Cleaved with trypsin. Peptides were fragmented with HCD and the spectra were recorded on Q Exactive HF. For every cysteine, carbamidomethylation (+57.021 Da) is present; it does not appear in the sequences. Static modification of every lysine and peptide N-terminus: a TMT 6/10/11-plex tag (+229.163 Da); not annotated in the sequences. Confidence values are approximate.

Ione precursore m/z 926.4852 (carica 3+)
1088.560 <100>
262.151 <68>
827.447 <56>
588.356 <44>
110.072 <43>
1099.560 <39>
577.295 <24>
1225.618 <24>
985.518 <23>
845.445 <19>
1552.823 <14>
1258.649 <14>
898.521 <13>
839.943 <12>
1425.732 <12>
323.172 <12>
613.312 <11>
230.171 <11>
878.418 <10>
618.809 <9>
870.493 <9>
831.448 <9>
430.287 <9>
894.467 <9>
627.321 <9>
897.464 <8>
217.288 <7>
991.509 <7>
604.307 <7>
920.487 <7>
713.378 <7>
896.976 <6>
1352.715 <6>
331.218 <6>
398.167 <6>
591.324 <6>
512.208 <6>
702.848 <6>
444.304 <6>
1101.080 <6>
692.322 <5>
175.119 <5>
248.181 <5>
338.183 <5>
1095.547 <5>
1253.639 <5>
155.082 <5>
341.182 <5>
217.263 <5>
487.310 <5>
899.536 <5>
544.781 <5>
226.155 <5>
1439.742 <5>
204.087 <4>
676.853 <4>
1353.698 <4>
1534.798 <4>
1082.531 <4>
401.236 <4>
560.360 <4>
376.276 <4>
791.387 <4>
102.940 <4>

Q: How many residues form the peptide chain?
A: Number of residues: 25.

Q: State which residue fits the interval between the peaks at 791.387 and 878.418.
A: They sit 87.031 apart, and that matches serine (S) (residue mass 87.032).

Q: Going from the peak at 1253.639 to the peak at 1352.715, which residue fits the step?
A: It works out to 99.076, which fits valine (V) (residue mass 99.068).

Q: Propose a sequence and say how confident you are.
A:
1. TVGTPGQDNPGVSLHPLSVDSLDSR, 0.99

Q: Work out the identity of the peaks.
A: [(110.072, "H immonium"), (155.082, "internal PG"), (175.119, "y1"), (230.171, "intact tag"), (262.151, "y2"), (331.218, "b1"), (338.183, "internal SLH"), (341.182, "internal PGVS"), (398.167, "internal PGQD"), (430.287, "b2"), (487.310, "b3"), (512.208, "internal PGQDN"), (544.781, "y10 2+"), (560.360, "a4"), (577.295, "y5"), (588.356, "b4"), (591.324, "internal PGVSLH"), (604.307, "y11-H2O 2+"), (613.312, "y11 2+"), (692.322, "y6"), (713.378, "y13 2+"), (791.387, "y7"), (839.943, "y16 2+"), (845.445, "b15 2+"), (870.493, "b7"), (878.418, "y8"), (920.487, "prec-H2O 3+"), (985.518, "b8"), (991.509, "y9"), (1082.531, "b9-NH3"), (1088.560, "y10"), (1095.547, "y21 2+"), (1099.560, "b9"), (1101.080, "b20 2+"), (1225.618, "y11"), (1253.639, "b11"), (1258.649, "b23 2+"), (1352.715, "b12"), (1425.732, "y13"), (1439.742, "b13"), (1534.798, "b14-H2O"), (1552.823, "b14")]

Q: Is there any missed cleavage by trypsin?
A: It has none.

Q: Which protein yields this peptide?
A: Rho guanine nucleotide exchange factor 1 (Arhgef1, Q9Z1I6), residues 310 to 334.